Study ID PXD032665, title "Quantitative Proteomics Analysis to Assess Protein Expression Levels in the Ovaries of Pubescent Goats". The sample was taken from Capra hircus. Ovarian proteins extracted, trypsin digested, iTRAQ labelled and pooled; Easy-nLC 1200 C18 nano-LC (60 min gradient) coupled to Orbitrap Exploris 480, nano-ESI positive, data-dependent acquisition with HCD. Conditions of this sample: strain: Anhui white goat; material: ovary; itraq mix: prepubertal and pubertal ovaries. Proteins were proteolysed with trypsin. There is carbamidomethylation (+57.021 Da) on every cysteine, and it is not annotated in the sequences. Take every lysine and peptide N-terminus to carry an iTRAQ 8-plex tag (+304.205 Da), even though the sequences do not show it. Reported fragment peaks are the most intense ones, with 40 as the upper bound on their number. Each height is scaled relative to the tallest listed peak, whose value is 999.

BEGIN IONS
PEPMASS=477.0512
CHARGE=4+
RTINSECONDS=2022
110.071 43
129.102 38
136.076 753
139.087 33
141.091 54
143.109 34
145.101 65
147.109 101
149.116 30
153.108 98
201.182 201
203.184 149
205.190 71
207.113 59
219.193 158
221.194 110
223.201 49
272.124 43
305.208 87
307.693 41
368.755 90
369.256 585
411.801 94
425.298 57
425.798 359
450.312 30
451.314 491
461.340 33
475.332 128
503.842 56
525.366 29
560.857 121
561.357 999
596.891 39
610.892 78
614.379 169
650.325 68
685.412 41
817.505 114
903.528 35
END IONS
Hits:
1) KIVGDVAYK, 0.99
Mods: only the fixed ones
Molecular formula: C67[13C]21H149N20[15N]3O22
Cleavages seen: 8 of 8
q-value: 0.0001
Labelled peaks:
451.314	y1+
614.379	y2+
307.693	y2++
685.412	y3+
369.256	b1++
425.798	b2++
475.332	b3++
503.842	b4++
561.357	b5++
610.892	b6++
272.124	internal VGD
136.076	imm. Y
305.208	cleaved tag